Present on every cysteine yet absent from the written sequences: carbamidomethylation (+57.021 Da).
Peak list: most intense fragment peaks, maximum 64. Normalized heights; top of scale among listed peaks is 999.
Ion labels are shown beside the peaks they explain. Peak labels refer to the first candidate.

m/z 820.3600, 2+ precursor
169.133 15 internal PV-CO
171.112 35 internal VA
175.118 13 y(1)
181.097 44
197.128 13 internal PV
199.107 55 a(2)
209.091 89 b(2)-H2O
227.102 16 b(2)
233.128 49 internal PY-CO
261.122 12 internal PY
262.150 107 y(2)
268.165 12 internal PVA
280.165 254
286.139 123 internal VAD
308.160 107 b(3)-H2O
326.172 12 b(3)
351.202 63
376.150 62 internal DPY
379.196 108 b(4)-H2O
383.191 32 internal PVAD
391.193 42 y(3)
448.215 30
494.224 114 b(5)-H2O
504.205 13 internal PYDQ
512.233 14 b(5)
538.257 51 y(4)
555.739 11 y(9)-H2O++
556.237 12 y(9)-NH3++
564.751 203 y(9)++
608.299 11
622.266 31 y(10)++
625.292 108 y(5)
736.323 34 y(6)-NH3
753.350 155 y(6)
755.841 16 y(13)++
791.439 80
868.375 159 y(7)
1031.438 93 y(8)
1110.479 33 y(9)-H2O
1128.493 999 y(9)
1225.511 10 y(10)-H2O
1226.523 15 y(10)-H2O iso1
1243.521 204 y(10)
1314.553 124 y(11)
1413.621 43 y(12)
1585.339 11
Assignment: EPVADPYDQSFESR
ID confidence: fairly confident
Mods: none | Calculated mass: 1638.7162 Da | Precursor mass error: -6.5 ppm | Matched intensity: 87% | Source protein: Mitogen-activated protein kinase 14 (MAPK14, Q16539) | Precursor neutral mass: 1638.705 Da | Stretches of unproven order: none

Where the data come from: Species: Homo sapiens. MS2 fragmentation method: HCD.